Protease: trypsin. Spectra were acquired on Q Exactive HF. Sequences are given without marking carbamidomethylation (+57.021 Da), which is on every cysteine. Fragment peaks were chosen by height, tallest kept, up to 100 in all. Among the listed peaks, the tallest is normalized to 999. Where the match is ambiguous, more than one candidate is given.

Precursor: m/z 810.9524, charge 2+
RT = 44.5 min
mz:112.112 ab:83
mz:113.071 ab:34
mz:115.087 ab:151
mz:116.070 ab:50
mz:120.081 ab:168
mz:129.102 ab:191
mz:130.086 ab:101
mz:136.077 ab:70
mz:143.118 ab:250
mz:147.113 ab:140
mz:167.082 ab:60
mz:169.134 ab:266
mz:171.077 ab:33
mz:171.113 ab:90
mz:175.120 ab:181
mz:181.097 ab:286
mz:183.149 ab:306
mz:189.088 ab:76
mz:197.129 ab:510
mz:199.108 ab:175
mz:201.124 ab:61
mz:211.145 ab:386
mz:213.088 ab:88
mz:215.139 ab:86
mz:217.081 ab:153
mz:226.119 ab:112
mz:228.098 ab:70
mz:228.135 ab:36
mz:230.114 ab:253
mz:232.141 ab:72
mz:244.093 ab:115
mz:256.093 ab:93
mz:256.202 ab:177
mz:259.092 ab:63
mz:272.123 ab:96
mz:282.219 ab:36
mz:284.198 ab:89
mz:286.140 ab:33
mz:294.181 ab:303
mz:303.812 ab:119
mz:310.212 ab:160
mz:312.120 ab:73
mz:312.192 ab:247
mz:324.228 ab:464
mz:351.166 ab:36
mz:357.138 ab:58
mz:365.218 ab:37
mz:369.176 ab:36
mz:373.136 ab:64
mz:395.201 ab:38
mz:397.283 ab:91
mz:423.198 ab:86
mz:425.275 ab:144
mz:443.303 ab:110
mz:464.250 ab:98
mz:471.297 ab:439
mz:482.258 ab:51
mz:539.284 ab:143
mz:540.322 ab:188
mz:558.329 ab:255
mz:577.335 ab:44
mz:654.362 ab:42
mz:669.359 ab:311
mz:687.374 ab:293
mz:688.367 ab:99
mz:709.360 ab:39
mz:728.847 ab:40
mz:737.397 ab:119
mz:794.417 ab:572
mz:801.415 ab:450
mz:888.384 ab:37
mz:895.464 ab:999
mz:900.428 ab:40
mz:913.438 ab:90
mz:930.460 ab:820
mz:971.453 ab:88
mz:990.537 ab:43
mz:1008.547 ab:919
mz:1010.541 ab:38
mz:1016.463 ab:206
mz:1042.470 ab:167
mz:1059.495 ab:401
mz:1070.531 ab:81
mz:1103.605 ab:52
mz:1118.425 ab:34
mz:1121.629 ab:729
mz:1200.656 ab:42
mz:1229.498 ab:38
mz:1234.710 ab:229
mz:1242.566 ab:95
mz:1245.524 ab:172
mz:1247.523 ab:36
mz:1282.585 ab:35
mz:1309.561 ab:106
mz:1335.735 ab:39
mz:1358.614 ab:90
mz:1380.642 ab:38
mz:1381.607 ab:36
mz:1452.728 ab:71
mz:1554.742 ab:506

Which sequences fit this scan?
STPTLLLTGTQLYGR, 0.99

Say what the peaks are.
imm(Y)	136.077
b2-H2O	171.077
y1	175.120
b2	189.088
y2	232.141
b3	286.140
PTL-H2O internal	294.181
PTL internal	312.192
b4-H2O	369.176
y3	395.201
PTLL internal	425.275
b5-H2O	482.258
y6	737.397
y7	794.417
y8	895.464
y9-H2O	990.537
y9	1008.547
y10-H2O	1103.605
y10	1121.629
y11	1234.710

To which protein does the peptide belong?
Integrin alpha-IIb (Itga2b, Q9QUM0), residues 371 to 385 (not unique: other genes encoding it, 1).

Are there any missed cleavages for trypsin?
The peptide contains none.

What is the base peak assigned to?
The signal at m/z 895.464 is annotated y8: the last 8 residues (TGTQLYGR), charge 1+.